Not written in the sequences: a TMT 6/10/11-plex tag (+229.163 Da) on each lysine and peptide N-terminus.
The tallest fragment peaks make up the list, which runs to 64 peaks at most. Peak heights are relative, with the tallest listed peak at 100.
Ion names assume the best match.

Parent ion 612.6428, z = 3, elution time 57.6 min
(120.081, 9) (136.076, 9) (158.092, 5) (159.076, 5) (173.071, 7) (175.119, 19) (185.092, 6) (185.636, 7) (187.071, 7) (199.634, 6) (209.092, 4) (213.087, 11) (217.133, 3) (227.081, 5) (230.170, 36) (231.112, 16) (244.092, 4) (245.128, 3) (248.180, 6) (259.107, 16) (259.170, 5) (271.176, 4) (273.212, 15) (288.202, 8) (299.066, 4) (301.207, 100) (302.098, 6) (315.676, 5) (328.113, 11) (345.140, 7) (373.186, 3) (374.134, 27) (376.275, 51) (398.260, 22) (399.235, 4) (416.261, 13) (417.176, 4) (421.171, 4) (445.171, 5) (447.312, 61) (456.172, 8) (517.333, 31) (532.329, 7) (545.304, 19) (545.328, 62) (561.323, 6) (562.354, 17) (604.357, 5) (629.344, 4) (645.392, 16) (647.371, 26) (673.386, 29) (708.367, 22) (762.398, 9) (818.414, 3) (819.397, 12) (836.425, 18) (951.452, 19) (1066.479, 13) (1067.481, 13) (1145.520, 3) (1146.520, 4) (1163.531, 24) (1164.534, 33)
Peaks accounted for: y1 +R (175.119) | y2 +L (288.202) | y3 +Q (416.261) | y4 +E (545.304) | y5 +Y (708.367) | y6 +Q (836.425) | y7 +D (951.452) | y8 +D (1066.479) | y9 +P (1163.531) | b1 +A (301.207) | b2 +P (398.260) | b3 +F (545.328) | b4 +Q (673.386) | y1-NH3 (158.092) | y2-NH3 (271.176) | y3-NH3 (399.235) | y6-H2O (818.414) | y6-NH3 (819.397) | y9-H2O (1145.520) | a1 (273.212) | a3 (517.333) | a4 (645.392) | int PD-CO (185.092) | int PD (213.087) | int PF-CO (217.133) | int DQ (244.092) | int PF (245.128) | int PDD (328.113) | int PFQ (373.186) | int QYE (421.171) | int QPDD (456.172) | Imm-F (120.081) | Imm-Y (136.076) | whole tag (230.170) | y8+i (1067.481) | y9+i (1164.534)
Leading candidate: APFQPDDQYEQLR
Confidence: confident
Not ruled out: none in contention
Mods: only the fixed ones
Molecular formula: C79[13C]4H123N20[15N]O26
Precursor mass error: +0.7 ppm
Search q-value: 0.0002
Measured neutral mass: 1834.907 Da

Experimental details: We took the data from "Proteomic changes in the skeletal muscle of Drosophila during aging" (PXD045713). The sample comes from Drosophila melanogaster. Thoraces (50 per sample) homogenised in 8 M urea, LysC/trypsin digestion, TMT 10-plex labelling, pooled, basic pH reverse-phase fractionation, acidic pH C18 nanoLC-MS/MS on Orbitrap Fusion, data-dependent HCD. Conditions of this sample: run type: fraction series; strain: w1118; material: thorax (skeletal muscle), male; mixed conditions: age 1 week and 8 weeks; fraction: 10. Proteolysis: trypsin. The peptide ions were fragmented by HCD; the mass spectrometer was Orbitrap Fusion.